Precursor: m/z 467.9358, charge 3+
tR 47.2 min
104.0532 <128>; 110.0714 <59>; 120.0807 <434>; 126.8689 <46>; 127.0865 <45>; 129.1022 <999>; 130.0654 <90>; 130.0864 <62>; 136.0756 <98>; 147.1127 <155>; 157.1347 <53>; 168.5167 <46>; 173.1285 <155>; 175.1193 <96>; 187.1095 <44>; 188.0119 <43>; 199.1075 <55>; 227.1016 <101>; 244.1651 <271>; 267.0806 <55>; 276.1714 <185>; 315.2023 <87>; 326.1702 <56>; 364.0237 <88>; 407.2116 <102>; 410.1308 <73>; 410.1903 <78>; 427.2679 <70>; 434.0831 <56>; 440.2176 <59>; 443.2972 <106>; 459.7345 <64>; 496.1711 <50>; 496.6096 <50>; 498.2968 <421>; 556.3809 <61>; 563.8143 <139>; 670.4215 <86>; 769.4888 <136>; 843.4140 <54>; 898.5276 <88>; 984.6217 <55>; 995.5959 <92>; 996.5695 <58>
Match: FKMPEVNIKAPK, probability 99%
PTMs: none | Explained intensity: 72% | Cleavages seen: 10 of 11 | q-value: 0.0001 | Protein: AHNAK nucleoprotein (Ahnak, E9Q616) | Position in protein: 2935-2946 | Protein's organism: Mus musculus
Explained peaks: y1 = 147.1127; y2 = 244.1651; y3 = 315.2023; y4 = 443.2972; y5 = 556.3809; y6 = 670.4215; y7 = 769.4888; y8 = 898.5276; y9 = 995.5959; y9(2+) = 498.2968; y10(2+) = 563.8143; b2 = 276.1714; b3 = 407.2116; y1-18 = 129.1022; y1-17 = 130.0864; internal-PE-28 = 199.1075; internal-PE = 227.1016; internal-PEV = 326.1702; internal-NIKA = 427.2679; Imm-M = 104.0532; Imm-F = 120.0807

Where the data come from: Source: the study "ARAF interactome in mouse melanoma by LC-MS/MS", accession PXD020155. The sample derives from Mus musculus. Sample conditions: strain: NRAS-mutated mouse melanoma cells; material: cultured melanoma cells; medium: HAM F-12 with 10% fetal bovine serum; extract: anti-ARAF immunoprecipitation, on-bead tryptic digest. Proteins were subjected to digestion with trypsin. Instrument = Q Exactive HF-X; fragmentation = HCD.